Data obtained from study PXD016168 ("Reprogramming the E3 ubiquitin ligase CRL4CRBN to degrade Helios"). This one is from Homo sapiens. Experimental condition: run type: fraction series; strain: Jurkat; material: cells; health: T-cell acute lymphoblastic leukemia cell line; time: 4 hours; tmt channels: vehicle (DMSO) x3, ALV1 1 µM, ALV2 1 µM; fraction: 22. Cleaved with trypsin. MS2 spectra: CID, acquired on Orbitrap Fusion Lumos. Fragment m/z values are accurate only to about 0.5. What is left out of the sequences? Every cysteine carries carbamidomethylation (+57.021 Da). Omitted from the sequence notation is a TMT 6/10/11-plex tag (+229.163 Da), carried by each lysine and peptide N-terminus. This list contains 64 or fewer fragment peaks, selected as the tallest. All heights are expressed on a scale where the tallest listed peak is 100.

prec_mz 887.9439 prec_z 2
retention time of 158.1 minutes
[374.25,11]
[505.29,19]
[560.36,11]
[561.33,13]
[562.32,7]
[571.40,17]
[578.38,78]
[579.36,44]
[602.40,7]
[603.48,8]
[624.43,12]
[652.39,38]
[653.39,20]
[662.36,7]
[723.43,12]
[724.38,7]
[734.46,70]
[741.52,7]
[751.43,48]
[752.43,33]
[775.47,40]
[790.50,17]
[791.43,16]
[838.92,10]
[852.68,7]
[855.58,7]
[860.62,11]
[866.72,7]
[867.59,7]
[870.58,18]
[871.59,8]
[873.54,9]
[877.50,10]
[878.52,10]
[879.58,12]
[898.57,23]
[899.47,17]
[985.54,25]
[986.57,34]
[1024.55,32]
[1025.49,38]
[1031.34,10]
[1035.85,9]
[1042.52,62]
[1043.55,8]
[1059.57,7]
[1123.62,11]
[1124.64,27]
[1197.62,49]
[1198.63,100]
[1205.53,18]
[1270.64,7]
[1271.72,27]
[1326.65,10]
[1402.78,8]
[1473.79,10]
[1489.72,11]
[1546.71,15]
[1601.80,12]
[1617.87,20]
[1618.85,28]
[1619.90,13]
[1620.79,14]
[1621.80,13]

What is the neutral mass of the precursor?
The m/z less the proton mass (1.00728), all multiplied by 2, is 1773.873 Da.

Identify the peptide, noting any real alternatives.
GSMFVFSPDQFQR [almost certain]

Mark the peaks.
ion	m/z
b2	374.25
b3	505.29
y4-H2O	560.36
y4-NH3	561.33
y4	578.38
a4	624.43
b4	652.39
b4 iso1	653.39
a5	723.43
b5	751.43
y6	790.50
y7	877.50
b6	898.57
b6 iso1	899.47
b7	985.54
y8	1024.55
y9	1123.62
b9	1197.62
y10	1270.64

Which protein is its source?
Protein-L-histidine N-pros-methyltransferase (METTL9, Q9H1A3), residues 124 to 136.

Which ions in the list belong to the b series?
b2, b3, b4, b5, b6, b7 and b9.